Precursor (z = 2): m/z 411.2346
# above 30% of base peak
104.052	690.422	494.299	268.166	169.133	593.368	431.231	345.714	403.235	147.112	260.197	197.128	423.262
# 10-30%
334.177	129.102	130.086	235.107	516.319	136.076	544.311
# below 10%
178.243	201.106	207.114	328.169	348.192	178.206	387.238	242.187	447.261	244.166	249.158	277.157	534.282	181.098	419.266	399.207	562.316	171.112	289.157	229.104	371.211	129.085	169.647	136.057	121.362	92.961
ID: MPVAYLK [0.99]
Modifications: none | Formula: C39H64N8O9S | Monoisotopic mass: 820.4517 Da | Cleavages seen: 6 of 6 | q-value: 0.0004 | Observed mass: 820.455 Da | Order taken from the database: none
Matched peaks:
mz,ion
104.052,immonium M
129.102,y1-H2O
130.086,y1-NH3
136.076,immonium Y
147.112,y1
169.133,internal PV-CO
171.112,internal VA
197.128,internal PV
201.106,a2
207.114,internal AY-CO
229.104,b2
235.107,internal AY
242.187,y2-H2O
260.197,y2
268.166,internal PVA
277.157,internal YL
328.169,b3
334.177,internal VAY
345.714,y6++
348.192,internal AYL
371.211,a4
399.207,b4
423.262,y3
431.231,internal PVAY
447.261,internal VAYL
494.299,y4
544.311,internal PVAYL
593.368,y5
690.422,y6

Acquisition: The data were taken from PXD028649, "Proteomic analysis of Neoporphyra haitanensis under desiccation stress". Sampled organism(s): Pyropia haitanensis. Recorded for this sample: material: thalli; treatment: hydrated (control). Digested with trypsin. Instrument: Orbitrap Fusion Lumos, HCD.